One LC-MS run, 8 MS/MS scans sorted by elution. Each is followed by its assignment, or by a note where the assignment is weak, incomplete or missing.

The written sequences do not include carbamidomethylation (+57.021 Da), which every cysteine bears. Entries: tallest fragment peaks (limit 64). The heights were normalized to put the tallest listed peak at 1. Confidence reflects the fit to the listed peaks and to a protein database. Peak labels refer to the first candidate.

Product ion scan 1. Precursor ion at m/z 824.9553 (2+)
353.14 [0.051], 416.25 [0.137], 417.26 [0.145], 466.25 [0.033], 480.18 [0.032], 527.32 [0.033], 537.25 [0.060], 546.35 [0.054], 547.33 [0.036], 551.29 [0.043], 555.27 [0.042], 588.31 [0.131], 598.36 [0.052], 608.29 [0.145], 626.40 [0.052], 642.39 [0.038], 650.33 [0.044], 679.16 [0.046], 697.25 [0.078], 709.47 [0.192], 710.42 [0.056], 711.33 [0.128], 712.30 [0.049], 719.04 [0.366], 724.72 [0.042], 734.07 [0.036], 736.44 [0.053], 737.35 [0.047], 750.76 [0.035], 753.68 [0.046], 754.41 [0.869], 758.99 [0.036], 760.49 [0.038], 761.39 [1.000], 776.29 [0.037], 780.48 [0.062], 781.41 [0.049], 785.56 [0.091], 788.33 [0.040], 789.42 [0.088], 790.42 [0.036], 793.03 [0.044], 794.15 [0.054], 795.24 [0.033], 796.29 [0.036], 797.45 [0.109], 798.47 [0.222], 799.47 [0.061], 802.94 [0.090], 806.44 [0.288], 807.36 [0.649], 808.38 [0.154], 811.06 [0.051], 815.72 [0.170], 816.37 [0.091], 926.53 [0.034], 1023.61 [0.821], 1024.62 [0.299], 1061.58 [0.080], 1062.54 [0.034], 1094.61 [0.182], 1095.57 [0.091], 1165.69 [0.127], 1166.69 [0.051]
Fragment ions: y5 at 588.31, y7 at 798.47, y8 at 926.53, y9 at 1023.61, y10 at 1094.61, y11 at 1165.69, y14(2+) at 719.04, b6 at 555.27, b7 at 626.40, b11 at 1061.58, y7-18 at 780.48, b4-18 at 353.14, b5-18 at 466.25, b6-18 at 537.25, b7-18 at 608.29, a6 at 527.32, a7 at 598.36, p-18(2+) at 815.72, y7+i at 799.47, y9+i at 1024.62, b11+i at 1062.54, y10+i at 1095.57, y11+i at 1166.69
Peptide: PDGTLAAPKPIPTNTR
Probability correct: 0.99
Runners-up: none found
Modified residues: none
Matched intensity: 38%
Order not shown by the fragments: P1-D2, G3-L5, P10-I11, P12-R16

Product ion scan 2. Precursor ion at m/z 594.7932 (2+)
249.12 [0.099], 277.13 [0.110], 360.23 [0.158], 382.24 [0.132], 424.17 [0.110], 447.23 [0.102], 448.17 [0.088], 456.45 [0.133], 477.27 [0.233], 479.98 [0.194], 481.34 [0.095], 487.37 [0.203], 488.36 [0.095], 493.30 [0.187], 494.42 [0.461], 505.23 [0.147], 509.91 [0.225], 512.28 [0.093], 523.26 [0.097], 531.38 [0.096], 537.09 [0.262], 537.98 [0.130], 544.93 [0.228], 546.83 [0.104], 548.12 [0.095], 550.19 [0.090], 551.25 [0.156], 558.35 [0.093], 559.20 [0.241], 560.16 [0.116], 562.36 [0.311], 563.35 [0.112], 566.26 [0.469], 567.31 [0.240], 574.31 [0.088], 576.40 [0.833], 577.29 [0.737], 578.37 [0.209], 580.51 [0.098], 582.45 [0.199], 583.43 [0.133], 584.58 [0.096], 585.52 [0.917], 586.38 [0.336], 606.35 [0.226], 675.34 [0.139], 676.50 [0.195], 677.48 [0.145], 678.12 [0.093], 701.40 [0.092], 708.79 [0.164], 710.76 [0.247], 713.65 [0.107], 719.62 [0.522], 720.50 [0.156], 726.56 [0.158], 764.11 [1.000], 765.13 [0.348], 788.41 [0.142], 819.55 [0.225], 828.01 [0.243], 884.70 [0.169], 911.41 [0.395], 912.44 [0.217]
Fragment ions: -
Peptide: none found

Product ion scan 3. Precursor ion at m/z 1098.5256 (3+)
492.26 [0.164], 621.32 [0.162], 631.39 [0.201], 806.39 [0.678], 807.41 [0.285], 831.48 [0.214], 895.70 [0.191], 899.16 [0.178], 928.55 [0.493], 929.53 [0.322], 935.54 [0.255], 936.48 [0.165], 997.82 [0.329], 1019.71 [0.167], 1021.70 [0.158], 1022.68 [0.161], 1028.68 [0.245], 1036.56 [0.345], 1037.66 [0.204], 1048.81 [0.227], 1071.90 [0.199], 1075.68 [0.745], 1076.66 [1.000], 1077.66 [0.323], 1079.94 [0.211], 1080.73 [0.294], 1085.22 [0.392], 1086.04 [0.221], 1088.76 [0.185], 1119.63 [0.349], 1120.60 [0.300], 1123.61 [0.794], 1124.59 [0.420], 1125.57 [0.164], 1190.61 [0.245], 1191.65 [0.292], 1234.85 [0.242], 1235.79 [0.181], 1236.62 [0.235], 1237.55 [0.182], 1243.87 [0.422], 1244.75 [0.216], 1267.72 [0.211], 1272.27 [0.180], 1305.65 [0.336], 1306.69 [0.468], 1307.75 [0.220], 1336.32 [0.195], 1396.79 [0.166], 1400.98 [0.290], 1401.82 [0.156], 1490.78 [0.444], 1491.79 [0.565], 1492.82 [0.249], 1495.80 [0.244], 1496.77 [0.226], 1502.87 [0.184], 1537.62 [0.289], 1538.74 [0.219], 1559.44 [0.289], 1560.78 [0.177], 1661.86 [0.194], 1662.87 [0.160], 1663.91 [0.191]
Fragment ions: y4 at 492.26, y5 at 621.32, y7 at 806.39, y8 at 935.54, y9 at 1036.56, y10 at 1123.61, y11 at 1236.62, y14 at 1537.62, y16(2+) at 899.16, b13 at 1396.79, b14 at 1495.80, b19(2+) at 1028.68, b20(2+) at 1085.22, b23(2+) at 1243.87, b25(2+) at 1336.32, b26(2+) at 1400.98, b28(2+) at 1502.87, b29(2+) at 1559.44, b21-18(2+) at 1119.63, b23-18(2+) at 1234.85, y23(2+) or b24(2+) at 1272.27, y7+i at 807.41, y8+i at 936.48, y9+i at 1037.66, y10+i at 1124.59, y11+i at 1237.55, b14+i at 1496.77, y14+i at 1538.74
Peptide: VLNVHDAPSNTTFVCVGDEISTEGQEGFLR at M+2
Probability correct: 0.98
Runners-up: none found
Modified residues: only the fixed ones
Matched intensity: 43%
Source protein: S1 motif domain-containing protein (CHLRE_12g496450v5, A0A2K3D3J5)
Order not shown by the fragments: V1-F13, C15-V16, G17-E19, G24-Q25, G27-F28

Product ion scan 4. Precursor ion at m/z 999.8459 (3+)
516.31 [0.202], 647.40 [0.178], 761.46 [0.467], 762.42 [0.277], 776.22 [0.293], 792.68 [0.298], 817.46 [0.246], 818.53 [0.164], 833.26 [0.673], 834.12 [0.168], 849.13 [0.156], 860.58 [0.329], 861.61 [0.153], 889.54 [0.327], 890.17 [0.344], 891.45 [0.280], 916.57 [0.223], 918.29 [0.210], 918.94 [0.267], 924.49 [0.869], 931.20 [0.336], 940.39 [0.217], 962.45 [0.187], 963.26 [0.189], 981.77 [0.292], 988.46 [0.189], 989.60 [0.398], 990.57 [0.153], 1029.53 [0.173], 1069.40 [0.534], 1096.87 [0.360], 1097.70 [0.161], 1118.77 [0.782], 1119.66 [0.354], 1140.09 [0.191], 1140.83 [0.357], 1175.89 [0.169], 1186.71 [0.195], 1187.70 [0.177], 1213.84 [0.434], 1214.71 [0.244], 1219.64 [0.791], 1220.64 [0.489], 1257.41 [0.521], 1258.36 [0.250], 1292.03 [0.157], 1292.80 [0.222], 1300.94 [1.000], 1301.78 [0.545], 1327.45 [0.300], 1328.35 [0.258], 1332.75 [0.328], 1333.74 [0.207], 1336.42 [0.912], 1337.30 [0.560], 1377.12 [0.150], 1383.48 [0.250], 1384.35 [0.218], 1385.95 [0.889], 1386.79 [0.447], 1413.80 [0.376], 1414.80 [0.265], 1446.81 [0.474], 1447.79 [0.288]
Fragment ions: y6 at 647.40, y7 at 761.46, y8 at 860.58, y9 at 989.60, y10 at 1118.77, y11 at 1219.64, y12 at 1332.75, y13 at 1446.81, y14(2+) at 792.68, y15(2+) at 849.13, y17(2+) at 963.26, y20(2+) at 1140.83, b11 at 1186.71, b16(2+) at 890.17, b24(2+) at 1327.45, y25(3+) or b9-18 at 924.49, y7+i at 762.42, y8+i at 861.61, y9+i at 990.57, y10+i at 1119.66, b11+i at 1187.70, y11+i at 1220.64, y12+i at 1333.74, y13+i at 1447.79
Peptide: ILVASSFSHMLN[+0.9840]LHNLTEEVNSSQIGR
Probability correct: 0.65
Runners-up: ILVASSFSHMLNLHNLTEEVNSSQIGR at M+1, probability 0.20

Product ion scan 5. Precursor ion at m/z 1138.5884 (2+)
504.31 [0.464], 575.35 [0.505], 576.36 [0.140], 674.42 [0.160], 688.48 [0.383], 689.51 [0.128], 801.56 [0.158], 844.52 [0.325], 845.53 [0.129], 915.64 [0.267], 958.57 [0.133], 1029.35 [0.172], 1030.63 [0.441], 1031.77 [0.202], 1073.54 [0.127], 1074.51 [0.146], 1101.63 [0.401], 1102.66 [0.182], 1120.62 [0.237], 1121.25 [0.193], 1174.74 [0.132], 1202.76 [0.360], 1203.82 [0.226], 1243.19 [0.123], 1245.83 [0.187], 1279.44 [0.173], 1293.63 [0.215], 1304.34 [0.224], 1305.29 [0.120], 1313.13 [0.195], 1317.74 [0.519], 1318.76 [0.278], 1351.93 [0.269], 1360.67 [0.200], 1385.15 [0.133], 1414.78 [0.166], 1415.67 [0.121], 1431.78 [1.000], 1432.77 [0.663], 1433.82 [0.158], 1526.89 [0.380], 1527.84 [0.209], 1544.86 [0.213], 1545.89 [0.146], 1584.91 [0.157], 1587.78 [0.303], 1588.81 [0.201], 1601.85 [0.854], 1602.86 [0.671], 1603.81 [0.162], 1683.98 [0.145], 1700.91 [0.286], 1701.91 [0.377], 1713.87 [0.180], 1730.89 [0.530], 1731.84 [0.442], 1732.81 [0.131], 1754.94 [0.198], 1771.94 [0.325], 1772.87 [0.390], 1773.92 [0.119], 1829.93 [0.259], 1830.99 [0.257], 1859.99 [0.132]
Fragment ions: y4 at 504.31, y5 at 575.35, y6 at 688.48, y7 at 801.56, y9 at 1030.63, y10 at 1101.63, y11 at 1202.76, y12 at 1317.74, y13 at 1431.78, y14 at 1544.86, y15 at 1601.85, y16 at 1730.89, y17 at 1829.93, y19(2+) at 1029.35, b6 at 674.42, b8 at 844.52, b9 at 958.57, b10 at 1073.54, b11 at 1174.74, b13 at 1360.67, b15 at 1587.78, b16 at 1700.91, b17 at 1771.94, y13-17 at 1414.78, y15-17 at 1584.91, y16-17 at 1713.87, b16-17 at 1683.98, b17-17 at 1754.94, y8 or y17(2+) at 915.64, y5+i at 576.36, y6+i at 689.51, b8+i at 845.53, y9+i at 1031.77, y10+i at 1102.66, y11+i at 1203.82, y12+i at 1318.76, y13-17+i at 1415.67, y13+i at 1432.77, y14+i at 1545.89, b15+i at 1588.81, y15+i at 1602.86, y16+i at 1731.84, b17+i at 1772.87, y17+i at 1830.99
Peptide: FAQVVEGLNDTADNLLASIER at M+1
Probability correct: 0.99
Runners-up: none found
Modified residues: none
Matched intensity: 78%
Source protein: inositol-3-phosphate synthase (CHLRE_03g180250v5, A8IDE6)
Order not shown by the fragments: F1-A2, Q3-V4, S18-R21

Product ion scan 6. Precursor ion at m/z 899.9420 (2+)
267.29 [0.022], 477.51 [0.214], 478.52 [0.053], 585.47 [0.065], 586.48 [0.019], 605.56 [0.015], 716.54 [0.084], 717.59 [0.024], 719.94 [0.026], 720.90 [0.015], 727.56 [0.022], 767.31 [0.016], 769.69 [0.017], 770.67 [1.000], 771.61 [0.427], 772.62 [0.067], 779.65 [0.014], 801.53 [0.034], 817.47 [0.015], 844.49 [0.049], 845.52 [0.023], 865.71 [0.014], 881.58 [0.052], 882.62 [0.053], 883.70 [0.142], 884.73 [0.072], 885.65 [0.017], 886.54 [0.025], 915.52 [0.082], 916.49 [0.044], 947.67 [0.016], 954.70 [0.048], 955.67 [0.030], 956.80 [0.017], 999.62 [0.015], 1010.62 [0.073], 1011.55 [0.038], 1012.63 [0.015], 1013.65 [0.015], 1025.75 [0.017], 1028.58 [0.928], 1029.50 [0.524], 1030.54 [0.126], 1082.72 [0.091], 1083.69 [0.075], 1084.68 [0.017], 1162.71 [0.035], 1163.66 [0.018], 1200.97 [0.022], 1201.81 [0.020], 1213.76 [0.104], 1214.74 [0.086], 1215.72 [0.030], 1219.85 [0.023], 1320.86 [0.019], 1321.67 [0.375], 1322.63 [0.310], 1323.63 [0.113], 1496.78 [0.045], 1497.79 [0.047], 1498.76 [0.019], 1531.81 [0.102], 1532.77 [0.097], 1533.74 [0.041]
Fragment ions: y2 at 267.29, y4 at 477.51, y7 at 770.67, y8 at 883.70, y9 at 954.70, y11 at 1082.72, y12 at 1213.76, y15 at 1496.78, b6 at 585.47, b7 at 716.54, b9 at 844.49, b10 at 915.52, b11 at 1028.58, b14 at 1321.67, b16 at 1531.81, b11-18 at 1010.62, y4+i at 478.52, b6+i at 586.48, b7+i at 717.59, y7+i at 771.61, b9+i at 845.52, y8+i at 884.73, b10+i at 916.49, y9+i at 955.67, b11-18+i at 1011.55, b11+i at 1029.50, y11+i at 1083.69, y12+i at 1214.74, b14+i at 1322.63, y15+i at 1497.79, b16+i at 1532.77
Peptide: GDEPGEMGAALPPVPITF at M+1
Probability correct: 0.99
Runners-up: none found
Modified residues: none
Matched intensity: 84%
Source protein: Regulator of chromosome condensation (CHLRE_08g370900v5, A0A2K3DH76)
Order not shown by the fragments: G1-E3, P4-E6, G8-A9, P12-V14, P15-I16, T17-F18

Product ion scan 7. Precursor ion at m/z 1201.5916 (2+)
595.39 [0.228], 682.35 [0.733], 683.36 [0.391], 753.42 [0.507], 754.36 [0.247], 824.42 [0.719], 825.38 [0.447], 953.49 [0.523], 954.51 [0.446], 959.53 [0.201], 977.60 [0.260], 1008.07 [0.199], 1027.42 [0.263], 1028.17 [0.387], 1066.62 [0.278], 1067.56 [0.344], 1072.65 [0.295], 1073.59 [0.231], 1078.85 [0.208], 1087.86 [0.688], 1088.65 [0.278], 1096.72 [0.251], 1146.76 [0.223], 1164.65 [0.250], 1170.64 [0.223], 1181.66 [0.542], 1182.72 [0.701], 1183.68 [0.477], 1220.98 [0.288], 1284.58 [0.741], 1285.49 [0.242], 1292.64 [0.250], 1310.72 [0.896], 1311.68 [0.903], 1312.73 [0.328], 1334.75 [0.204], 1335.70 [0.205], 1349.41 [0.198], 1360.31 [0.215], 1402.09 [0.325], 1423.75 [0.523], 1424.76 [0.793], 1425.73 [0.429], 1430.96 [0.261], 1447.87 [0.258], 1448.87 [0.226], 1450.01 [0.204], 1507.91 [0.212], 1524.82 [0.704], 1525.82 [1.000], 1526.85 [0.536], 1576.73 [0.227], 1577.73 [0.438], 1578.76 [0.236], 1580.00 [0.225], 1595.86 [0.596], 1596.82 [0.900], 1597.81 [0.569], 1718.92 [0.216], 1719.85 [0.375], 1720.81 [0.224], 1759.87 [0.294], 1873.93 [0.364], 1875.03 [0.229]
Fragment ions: y5 at 595.39, y6 at 682.35, y7 at 753.42, y8 at 824.42, y9 at 953.49, y10 at 1066.62, y11 at 1181.66, y12 at 1310.72, y13 at 1423.75, y14 at 1524.82, y15 at 1595.86, y20(2+) at 1087.86, b9 at 977.60, b12 at 1334.75, b13 at 1447.87, b14 at 1576.73, b16 at 1718.92, y11-17 at 1164.65, y12-18 at 1292.64, b9-18 at 959.53, b10-18 at 1072.65, y6+i at 683.36, y7+i at 754.36, y8+i at 825.38, b10-18+i at 1073.59, y12+i at 1311.68, b12+i at 1335.70, b13+i at 1448.87
Peptide: LLWDGGYATLEDLEAASYSGLR at M+2
Probability correct: 0.99
Runners-up: none found
Modified residues: none
Matched intensity: 46%
Source protein: SAM domain-containing protein (CHLRE_10g465200v5, A0A2K3DC69)
Order not shown by the fragments: W3-Y7, Y18-R22

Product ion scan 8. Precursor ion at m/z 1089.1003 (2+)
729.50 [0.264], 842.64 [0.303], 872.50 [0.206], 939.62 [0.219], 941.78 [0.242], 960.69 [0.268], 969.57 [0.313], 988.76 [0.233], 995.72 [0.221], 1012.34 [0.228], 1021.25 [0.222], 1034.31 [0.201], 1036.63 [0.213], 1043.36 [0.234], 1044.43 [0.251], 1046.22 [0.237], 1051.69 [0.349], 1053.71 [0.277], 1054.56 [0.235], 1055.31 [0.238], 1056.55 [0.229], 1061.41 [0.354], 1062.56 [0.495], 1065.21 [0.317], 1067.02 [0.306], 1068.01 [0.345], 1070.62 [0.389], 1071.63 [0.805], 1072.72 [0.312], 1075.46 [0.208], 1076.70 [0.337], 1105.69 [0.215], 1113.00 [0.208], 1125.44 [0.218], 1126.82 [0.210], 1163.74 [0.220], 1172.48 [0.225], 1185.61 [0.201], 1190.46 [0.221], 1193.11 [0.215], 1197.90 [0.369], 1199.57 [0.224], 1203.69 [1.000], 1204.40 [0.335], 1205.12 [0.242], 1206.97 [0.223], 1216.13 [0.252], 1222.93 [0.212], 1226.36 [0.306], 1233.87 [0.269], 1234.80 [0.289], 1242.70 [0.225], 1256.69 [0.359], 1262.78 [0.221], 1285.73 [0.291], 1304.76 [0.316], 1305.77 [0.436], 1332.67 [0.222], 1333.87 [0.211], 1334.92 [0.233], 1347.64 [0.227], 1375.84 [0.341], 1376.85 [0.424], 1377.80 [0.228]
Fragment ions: y6 at 729.50, y7 at 842.64, y8 at 941.78, y10 at 1233.87, y11 at 1304.76, y12 at 1375.84, b11 at 1071.63, b12 at 1234.80, b11+i at 1072.72
Peptide: WALGGDSLAAEYVLLQLLSR at M+2
Probability correct: 0.30
Runners-up: none found

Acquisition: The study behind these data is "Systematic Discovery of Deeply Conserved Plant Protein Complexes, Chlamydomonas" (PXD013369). The sample was taken from Chlamydomonas reinhardtii. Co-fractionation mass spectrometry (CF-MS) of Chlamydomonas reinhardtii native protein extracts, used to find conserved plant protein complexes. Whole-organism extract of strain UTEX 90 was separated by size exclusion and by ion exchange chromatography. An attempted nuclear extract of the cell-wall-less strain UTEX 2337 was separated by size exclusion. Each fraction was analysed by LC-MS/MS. Digestion protease: trypsin. Precursor fragmentation: CID. Expect fragment mass errors of up to 0.5 m/z.